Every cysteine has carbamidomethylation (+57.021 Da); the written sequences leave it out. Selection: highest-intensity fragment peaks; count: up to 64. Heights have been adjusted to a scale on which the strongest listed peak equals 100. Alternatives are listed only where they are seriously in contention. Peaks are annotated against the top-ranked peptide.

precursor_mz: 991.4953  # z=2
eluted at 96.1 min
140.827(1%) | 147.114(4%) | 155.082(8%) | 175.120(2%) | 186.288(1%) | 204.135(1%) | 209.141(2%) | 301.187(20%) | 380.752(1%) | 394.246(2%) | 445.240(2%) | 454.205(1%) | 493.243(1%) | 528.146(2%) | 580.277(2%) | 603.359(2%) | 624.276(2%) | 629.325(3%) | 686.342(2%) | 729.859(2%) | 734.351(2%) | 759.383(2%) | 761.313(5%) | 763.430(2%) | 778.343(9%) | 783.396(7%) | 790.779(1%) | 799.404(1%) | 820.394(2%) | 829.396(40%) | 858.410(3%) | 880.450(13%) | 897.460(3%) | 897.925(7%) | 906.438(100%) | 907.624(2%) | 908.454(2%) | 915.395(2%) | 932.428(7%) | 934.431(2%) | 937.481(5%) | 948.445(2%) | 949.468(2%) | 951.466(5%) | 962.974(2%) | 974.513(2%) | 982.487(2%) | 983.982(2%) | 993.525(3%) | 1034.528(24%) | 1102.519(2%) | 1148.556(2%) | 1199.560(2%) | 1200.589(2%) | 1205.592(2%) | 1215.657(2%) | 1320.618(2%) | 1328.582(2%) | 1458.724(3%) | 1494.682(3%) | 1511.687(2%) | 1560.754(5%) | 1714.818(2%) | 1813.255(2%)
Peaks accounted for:
147.114	y1
204.135	y2
301.187	y3
445.240	y5
629.325	y7
686.342	y8
783.396	y9
880.450	y10
937.481	y11
1034.528	y12
1148.556	y13
1205.592	y14
1560.754	y18
829.396	y19 2+
1714.818	y20
906.438	y21 2+
962.974	y22 2+
948.445	b11
1102.519	b13
1199.560	b14
820.394	y19-H2O 2+
897.925	y21-NH3 2+
759.383	b9-H2O
982.487	p-H2O 2+
155.082	PG internal
493.243	PGPPGS internal
Peptide matches: {"GLPGPPGSNGNPGPPGPSGSPGK": "secure, 99%"}
Modifications: none
Monoisotopic mass: 1980.9654 Da
Mass error: +5.4 ppm
Source protein: Collagen alpha-1(III) chain (COL3A1, P02461)
Species: Homo sapiens
Precursor neutral mass: 1980.976 Da
Order not fixed by the main ion series: P6-N9, P17-S18, G19-S20

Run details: Sample species: Homo sapiens. Sample conditions: material: cell line; strain: TOV112DR. Cleaved with trypsin. The peptide ions were fragmented by HCD.